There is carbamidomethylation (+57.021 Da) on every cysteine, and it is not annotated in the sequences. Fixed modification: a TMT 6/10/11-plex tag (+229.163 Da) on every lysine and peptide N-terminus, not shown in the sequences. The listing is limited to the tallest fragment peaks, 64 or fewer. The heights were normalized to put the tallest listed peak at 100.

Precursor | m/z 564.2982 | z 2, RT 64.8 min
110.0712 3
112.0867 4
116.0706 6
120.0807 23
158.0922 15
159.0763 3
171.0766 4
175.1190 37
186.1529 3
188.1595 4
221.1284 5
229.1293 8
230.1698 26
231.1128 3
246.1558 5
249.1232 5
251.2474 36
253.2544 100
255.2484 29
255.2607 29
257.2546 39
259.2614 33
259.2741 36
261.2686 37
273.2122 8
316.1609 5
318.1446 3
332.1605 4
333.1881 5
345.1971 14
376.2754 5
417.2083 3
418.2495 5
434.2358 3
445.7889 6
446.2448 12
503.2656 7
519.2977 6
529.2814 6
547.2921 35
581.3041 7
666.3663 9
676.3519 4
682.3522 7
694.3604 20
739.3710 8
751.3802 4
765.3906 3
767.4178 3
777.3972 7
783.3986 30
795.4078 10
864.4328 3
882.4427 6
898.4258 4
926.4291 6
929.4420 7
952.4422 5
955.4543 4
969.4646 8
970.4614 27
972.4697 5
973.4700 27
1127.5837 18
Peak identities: 175.1190 (y1); 246.1558 (y2); 333.1881 (y3); 434.2358 (y4); 581.3041 (y5); 682.3522 (y6); 783.3986 (y7); 345.1971 (b1); 446.2448 (b2); 547.2921 (b3); 694.3604 (b4); 795.4078 (b5); 882.4427 (b6); 158.0922 (y1-NH3); 229.1293 (y2-NH3); 316.1609 (y3-NH3); 417.2083 (y4-NH3); 765.3906 (y7-H2O); 529.2814 (b3-H2O); 676.3519 (b4-H2O); 777.3972 (b5-H2O); 864.4328 (b6-H2O); 418.2495 (a2); 519.2977 (a3); 666.3663 (a4); 767.4178 (a5); 1127.5837 (precursor); 112.0867 (R-NH3 immonium); 120.0807 (F immonium); 230.1698 (tag ion)
Putative peptide: DTTFTSAR
Estimated confidence: almost certain, 99%
Alternatives: none found
PTMs: only the fixed ones
Precursor mass error: -0.3 ppm
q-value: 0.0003
Taxon: Mytilus galloprovincialis
Residues the ladder does not order: none

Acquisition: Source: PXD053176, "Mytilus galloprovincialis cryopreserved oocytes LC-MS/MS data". The sample was obtained from Mytilus galloprovincialis. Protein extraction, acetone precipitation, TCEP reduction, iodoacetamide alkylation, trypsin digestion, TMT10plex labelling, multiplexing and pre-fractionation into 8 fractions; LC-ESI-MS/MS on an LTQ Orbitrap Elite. The sample: material: oocytes; multiplexed conditions: seawater control, DMSO 1.5 M, ethylene glycol 1.5 M, each cryoprotectant with flash freezing or monitored slow freezing; fraction: 3. Protein cleavage by trypsin. Instrument of acquisition: LTQ Orbitrap Elite.